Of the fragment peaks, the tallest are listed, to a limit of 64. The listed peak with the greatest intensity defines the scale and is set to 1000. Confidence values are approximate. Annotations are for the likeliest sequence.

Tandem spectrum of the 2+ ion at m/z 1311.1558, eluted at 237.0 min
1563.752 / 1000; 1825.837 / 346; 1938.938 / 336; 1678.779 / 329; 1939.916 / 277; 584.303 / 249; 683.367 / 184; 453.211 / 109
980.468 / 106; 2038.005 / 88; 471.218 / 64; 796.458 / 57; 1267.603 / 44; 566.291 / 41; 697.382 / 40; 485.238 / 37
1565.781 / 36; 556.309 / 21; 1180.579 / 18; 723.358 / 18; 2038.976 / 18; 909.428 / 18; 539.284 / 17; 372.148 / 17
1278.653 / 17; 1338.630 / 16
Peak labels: 723.358 = y5, 909.428 = y7, 980.468 = y8, 1180.579 = y10, 1267.603 = y11, 1338.630 = y12, 1563.752 = y14, 1678.779 = y15, 1825.837 = y16, 1938.938 = y17, 2038.005 = y18, 471.218 = b6, 584.303 = b7, 683.367 = b8, 796.458 = b9, 453.211 = b6-H2O, 566.291 = b7-H2O, 556.309 = a7, 485.238 = int(PQAST)
Best candidate: VGGAADLVLFDPQASTVAGEQWFSR (near certain, 99%)
Formula: C118H177N31O37; Monoisotopic mass: 2620.2922 Da; Precursor mass error: +1.9 ppm; Intensity explained: 88%; Backbone bonds with an ion: 12 of 24; Protein's organism: Pseudomonas putida

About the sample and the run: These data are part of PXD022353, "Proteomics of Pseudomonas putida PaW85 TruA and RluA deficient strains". Biological source: Pseudomonas putida KT2440. The sample: strain: PaW85 (KT2440 isogenic); material: whole cells; genotype: truA deletion; medium: M9 glucose + casamino acids; time: mid-log phase. Cleaved with trypsin. Mass spectrometer used: LTQ Orbitrap XL.